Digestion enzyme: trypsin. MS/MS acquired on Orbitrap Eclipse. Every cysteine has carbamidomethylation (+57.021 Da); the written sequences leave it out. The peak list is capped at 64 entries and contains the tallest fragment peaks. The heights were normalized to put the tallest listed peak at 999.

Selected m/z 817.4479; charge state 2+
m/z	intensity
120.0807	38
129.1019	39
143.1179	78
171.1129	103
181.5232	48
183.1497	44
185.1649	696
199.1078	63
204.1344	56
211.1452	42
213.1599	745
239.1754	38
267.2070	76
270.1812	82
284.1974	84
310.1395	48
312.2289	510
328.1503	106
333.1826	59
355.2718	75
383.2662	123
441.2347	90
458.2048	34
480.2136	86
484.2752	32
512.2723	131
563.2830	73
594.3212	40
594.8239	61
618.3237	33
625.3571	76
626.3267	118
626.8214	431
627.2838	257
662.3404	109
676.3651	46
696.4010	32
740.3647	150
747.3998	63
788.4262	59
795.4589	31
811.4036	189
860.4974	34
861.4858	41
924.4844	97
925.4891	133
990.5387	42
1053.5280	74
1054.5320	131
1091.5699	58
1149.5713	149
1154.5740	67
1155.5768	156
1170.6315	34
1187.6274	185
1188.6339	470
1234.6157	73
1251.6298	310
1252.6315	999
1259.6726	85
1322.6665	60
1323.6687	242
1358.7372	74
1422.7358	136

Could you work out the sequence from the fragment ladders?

The precursor's neutral mass is 1632.881 Da, given m/z 817.4479 and charge 2+.

The y series is read from the C-terminus and starts from water plus a proton (19.018):
y2 204.1344: +185.1166 = a gap consistent with G + K
y4 480.2136: +276.0792 = a gap consistent with E + M(+15.99)
y5 627.2838: +147.0702 = F
y6 740.3647: +113.0809 = L/I
y7 811.4036: +71.0389 = A
y8 924.4844: +113.0808 = L/I
y9 1053.5280: +129.0436 = E
y10 1154.5740: +101.0460 = T
y11 1251.6298: +97.0558 = P
y12 1322.6665: +71.0367 = A
MH+ - last y ion: 311.22 = an unresolved gap

b series, reading in from the N-terminus, initial value a proton (1.007):
b2 213.1599: +212.1526 = a gap consistent with L/I + V
b3 312.2289: +99.0690 = V
b4 383.2662: +71.0373 = A

Sequence with mass gaps: {212.1526}VAPTELALF{276.0792}{185.1166}. Mass does not tell L from I, so L stands for either.

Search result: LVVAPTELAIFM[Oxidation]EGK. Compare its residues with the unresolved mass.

Gap 212.1526 -> LV (212.152)
Gap 276.0792 -> M[Oxidation]E (276.078)
Gap 185.1166 -> GK (185.116)
Total: 1632.880 Da calculated, 1632.881 Da from the precursor.

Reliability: almost certain
Identified fragments: imm(F) at 120.0807; y_1-H2O at 129.1019; int(VA-CO) at 143.1179; int(VA) at 171.1129; a_2 at 185.1649; int(PT) at 199.1078; y_2 at 204.1344; b_2 at 213.1599; int(VVA) at 270.1812; int(PTE-H2O) at 310.1395; b_3 at 312.2289; int(PTE) at 328.1503; a_4 at 355.2718; b_4 at 383.2662; int(PTEL) at 441.2347; y_4 at 480.2136; int(PTELA) at 512.2723; y_5-CH4SO at 563.2830; int(PTELAI) at 625.3571; y_5 at 627.2838; y_6-CH4SO at 676.3651; y_6 at 740.3647; y_7-CH4SO at 747.3998; y_7 at 811.4036; y_8 at 924.4844; y_9 at 1053.5280; y_10 at 1154.5740; y_11-CH4SO at 1187.6274; y_11-NH3 at 1234.6157; y_11 at 1251.6298; y_12 at 1322.6665